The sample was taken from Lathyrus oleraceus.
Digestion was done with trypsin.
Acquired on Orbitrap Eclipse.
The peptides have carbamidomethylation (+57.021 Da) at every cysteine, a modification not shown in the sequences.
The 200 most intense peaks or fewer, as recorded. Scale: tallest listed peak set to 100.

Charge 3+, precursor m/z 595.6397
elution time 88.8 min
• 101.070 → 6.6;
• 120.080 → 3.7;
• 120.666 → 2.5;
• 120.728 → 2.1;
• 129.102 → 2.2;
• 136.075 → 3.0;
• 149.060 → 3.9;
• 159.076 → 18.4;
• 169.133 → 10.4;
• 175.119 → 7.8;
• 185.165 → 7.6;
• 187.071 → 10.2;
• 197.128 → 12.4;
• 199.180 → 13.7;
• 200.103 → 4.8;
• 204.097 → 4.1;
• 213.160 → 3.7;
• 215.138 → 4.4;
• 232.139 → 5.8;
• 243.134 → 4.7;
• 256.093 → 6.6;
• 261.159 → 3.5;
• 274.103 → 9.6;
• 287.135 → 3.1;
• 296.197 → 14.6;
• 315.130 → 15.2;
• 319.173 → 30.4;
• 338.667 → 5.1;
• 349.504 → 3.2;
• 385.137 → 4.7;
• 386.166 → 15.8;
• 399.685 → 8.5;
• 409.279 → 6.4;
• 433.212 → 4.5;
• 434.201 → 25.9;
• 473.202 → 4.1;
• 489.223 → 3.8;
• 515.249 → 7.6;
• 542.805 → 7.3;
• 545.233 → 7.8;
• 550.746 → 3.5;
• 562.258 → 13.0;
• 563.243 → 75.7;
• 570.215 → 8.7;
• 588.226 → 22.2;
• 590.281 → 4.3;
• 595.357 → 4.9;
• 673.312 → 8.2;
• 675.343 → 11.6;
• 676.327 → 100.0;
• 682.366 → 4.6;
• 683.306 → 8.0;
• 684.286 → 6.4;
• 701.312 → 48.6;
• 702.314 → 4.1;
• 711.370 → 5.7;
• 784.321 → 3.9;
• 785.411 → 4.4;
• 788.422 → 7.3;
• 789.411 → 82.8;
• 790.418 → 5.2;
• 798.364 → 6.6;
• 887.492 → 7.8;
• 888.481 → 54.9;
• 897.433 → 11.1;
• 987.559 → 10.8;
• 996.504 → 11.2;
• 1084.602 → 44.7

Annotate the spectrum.
ion	m/z
Q immonium	101.07
a2	159.08
int PV-CO	169.13
y1	175.12
int VL-CO	185.17
b2	187.07
int PV	197.13
int AQ	200.10
int VL	213.16
int IE-CO	215.14
y2	232.14
int IE	243.13
int ASD-H2O	256.09
int ASD	274.10
a3	287.14
int PVV	296.20
b3	315.13
y3	319.17
y6 2+	338.67
b4	386.17
int IPVV	409.28
y4	434.20
b5	473.20
y10 2+	542.81
y5-H2O	545.23
y5	563.24
b6-H2O	570.22
b6	588.23
a7	673.31
y6	676.33
b7-H2O	683.31
b7-NH3	684.29
b7	701.31
b7 isotope	702.31
y7	789.41
y7 isotope	790.42
b8	798.36
y8	888.48
b9	897.43
b10	996.50
y10	1084.60

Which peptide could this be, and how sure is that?
DAQASDIPVVLIEN[Deamidated]SGR, secure, 99%

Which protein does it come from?
Translocase of chloroplast 34 (TOC34, Q41009, Pisum sativum), residues 198 to 214.